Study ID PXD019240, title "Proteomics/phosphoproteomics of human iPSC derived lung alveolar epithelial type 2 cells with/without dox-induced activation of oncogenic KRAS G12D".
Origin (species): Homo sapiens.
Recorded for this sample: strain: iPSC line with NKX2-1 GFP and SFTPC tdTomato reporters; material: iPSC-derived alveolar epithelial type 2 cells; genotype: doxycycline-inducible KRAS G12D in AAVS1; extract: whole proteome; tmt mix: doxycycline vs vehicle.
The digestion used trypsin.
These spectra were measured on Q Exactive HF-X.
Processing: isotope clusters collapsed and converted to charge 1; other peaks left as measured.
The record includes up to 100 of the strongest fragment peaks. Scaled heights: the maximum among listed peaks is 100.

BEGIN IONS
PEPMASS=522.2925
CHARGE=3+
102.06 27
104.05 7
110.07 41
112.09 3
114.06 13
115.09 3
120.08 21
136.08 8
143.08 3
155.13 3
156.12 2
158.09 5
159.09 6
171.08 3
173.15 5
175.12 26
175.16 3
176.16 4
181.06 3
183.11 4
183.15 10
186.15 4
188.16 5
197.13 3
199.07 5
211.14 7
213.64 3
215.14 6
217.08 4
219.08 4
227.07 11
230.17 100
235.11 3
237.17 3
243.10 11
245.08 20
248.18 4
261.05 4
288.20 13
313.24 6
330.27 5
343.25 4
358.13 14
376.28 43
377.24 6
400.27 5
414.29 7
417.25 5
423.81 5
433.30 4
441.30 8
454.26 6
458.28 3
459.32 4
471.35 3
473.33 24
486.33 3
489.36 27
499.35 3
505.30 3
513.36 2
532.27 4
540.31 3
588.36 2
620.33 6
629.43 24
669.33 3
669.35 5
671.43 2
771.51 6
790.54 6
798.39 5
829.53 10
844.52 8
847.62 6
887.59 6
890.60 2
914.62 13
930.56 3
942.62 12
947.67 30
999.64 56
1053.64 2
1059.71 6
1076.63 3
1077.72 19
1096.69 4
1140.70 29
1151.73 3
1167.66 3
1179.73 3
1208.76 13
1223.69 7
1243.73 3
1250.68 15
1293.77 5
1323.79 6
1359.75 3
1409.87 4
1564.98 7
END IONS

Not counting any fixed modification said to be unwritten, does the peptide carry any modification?
Yes, the peptide is modified: acetylation on the N-terminus, a TMT 6/10/11-plex tag on K7 and a TMT 6/10/11-plex tag on K9.

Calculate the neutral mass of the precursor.
1563.856 Da. Working: subtract the proton mass 1.00728 from the m/z, then multiply by 3.

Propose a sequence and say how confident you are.
(+42.01)-AEDMETK(+229.16)IK(+229.16)
Reliability: 0.99
Other contenders: nothing close

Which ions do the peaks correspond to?
y1 376.28
y2 489.36
y3^2 423.81
y4 947.67
b1 114.06
b2 243.10
b3 358.13
y2-H2O 471.35
immonium E 102.06
immonium M 104.05
cleaved tag 230.17

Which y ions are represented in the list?
y1, y2, y3 and y4.

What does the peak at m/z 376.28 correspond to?
The peak at m/z 376.28 belongs to y1, i.e. the last residue (K), charge 1+.

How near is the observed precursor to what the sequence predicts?
Expected m/z 522.2934; deviation -1.7 ppm.

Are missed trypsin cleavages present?
1 (after K7).